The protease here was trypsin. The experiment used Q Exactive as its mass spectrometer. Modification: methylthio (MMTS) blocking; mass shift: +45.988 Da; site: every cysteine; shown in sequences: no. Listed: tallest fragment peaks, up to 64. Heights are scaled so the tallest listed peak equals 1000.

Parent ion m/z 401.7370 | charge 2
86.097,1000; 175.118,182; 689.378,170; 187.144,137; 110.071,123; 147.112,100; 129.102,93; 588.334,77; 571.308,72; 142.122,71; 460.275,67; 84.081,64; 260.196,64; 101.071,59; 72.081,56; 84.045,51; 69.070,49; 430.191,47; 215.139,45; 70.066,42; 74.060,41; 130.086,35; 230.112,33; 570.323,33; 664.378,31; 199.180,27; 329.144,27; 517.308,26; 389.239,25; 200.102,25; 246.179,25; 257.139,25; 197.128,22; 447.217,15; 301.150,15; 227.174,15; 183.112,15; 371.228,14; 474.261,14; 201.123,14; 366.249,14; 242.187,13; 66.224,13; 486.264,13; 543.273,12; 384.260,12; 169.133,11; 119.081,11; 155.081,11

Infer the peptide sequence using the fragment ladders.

At charge 2+, a precursor m/z of 401.7370 gives a neutral mass of 801.459 Da.

The y series is read from the C-terminus and starts from water plus a proton (19.018):
y1 147.112: +128.094 = K
y2 260.196: +113.084 = L/I
y3 389.239: +129.043 = E
y4 460.275: +71.036 = A
y5 588.334: +128.059 = Q
y6 689.378: +101.044 = T
From the last y ion up to MH+: 113.09 = L/I

b ladder from the N-terminus, baseline proton = 1.007:
b2 215.139: +214.132 = perhaps L/I + T (order unknown)
b(n) 543.273: +328.134 = unidentified residues
From the final b ion to the full peptide (MH+, water subtracted): 241.18 = perhaps K + L/I (order unknown)

Peptide match ITQAEIK; calc. mass 801.460 Da. Note that the steps do not separate L from I.

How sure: firm
What each peak is: y1 at 147.112 | y2 at 260.196 | y3 at 389.239 | y4 at 460.275 | y5 at 588.334 | y6 at 689.378 | b2 at 215.139 | b5 at 543.273 | y1-H2O at 129.102 | y1-NH3 at 130.086 | y2-H2O at 242.187 | y3-H2O at 371.228 | y5-H2O at 570.323 | y5-NH3 at 571.308 | b2-H2O at 197.128 | a2 at 187.144 | internal QA at 200.102 | internal TQ at 230.112 | internal TQA at 301.150 | internal QAE at 329.144 | internal TQAE at 430.191 | immonium T at 74.060 | immonium E-H2O at 84.045 | immonium K-NH3 at 84.081 | immonium L/I at 86.097 | immonium Q at 101.071